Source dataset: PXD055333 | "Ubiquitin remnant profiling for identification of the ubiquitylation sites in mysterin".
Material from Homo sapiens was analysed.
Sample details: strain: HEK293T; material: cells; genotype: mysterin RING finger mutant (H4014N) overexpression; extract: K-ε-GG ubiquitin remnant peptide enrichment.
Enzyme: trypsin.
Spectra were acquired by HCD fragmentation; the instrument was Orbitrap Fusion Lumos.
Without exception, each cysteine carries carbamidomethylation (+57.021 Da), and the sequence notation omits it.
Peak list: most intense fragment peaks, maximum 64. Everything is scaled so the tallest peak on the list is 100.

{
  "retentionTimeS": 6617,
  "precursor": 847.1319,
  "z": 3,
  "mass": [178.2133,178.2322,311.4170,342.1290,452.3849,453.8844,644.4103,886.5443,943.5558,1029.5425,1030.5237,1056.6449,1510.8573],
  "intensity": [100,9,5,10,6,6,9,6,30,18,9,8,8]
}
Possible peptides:
1) VLDK(+114.04)NMTIPEDILGEIAVSIVR, 60%
Neutral mass: 2538.374 Da
Explained peaks:
PED internal	342.1290
y(6)	644.4103
y(8)	886.5443
y(9)	943.5558
b(8)	1029.5425
y(10)	1056.6449
y(14)	1510.8573